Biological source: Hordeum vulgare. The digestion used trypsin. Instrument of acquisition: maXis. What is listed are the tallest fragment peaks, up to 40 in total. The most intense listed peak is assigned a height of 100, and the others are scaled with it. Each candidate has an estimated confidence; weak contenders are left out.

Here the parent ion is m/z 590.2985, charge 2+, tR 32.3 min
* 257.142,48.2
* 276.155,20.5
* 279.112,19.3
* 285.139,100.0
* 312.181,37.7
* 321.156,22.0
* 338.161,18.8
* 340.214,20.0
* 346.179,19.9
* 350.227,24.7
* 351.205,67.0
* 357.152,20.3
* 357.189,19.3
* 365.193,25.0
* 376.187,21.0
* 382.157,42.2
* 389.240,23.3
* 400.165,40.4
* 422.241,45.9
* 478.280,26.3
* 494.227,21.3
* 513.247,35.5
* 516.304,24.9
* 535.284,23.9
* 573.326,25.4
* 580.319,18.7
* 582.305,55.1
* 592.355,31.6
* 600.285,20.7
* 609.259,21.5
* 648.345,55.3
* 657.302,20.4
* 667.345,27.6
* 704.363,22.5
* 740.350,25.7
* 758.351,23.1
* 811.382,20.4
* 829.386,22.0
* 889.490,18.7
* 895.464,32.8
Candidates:
  HFDLSGTAFGK (0.99)
Theoretical neutral mass: 1178.5720 Da; Bond coverage: 7 of 10
Ion assignments: {"b2": 285.139, "y3": 351.205, "a2": 257.142, "y4": 422.241, "b3-H2O": 382.157, "b3": 400.165, "b4": 513.247, "y9": 895.464, "y7": 667.345, "b7-H2O": 740.350, "b7": 758.351, "b8": 829.386, "int FDL": 376.187, "b5": 600.285, "b6": 657.302, "b8-H2O": 811.382, "y6": 580.319}